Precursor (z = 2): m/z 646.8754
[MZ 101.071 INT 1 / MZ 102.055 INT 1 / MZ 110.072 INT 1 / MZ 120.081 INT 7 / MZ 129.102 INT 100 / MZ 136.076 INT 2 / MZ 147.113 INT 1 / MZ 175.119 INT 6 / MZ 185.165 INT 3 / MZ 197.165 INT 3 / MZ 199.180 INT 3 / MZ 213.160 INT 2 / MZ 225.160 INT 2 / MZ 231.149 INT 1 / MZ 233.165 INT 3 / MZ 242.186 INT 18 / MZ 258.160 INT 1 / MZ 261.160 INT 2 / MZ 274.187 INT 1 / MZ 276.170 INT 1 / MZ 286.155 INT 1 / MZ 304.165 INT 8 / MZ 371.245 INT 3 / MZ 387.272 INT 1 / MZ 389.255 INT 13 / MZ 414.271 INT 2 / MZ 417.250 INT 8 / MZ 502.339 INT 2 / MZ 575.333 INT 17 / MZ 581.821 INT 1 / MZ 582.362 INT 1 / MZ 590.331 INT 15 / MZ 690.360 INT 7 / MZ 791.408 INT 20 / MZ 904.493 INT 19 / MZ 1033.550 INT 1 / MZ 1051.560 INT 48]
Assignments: 175.119 [y1 +R], 274.187 [y2 +V], 387.272 [y3 +L], 575.333 [y5 +GM], 690.360 [y6 +D], 791.408 [y7 +T], 904.493 [y8 +L], 1051.560 [y9 +F], 590.331 [y10^2 +K], 242.186 [b2 +IK], 389.255 [b3 +F], 502.339 [b4 +L], 1033.550 [y9-18], 581.821 [y10-17^2], 225.160 [b2-17], 371.245 [b3-18], 185.165 [LV-28 internal], 213.160 [LV internal], 233.165 [FL-28 internal], 261.160 [FL internal], 276.170 [KF internal], 120.081 [immonium F]
Match: IKFLTDGMLVR
Posterior probability: 99%
Other possibilities: nothing close
Modifications: none
Theoretical neutral mass: 1291.7322 Da
Precursor error: +3.1 ppm
Cleavages seen: 9 of 10
Protein match: Probable ATP-dependent RNA helicase DHX35 (DHX35, Q9H5Z1)
Organism: Homo sapiens
Order taken from the database: G7-M8

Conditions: The biological source of the sample is Homo sapiens. The sample was digested using trypsin. How were the ions fragmented? By HCD.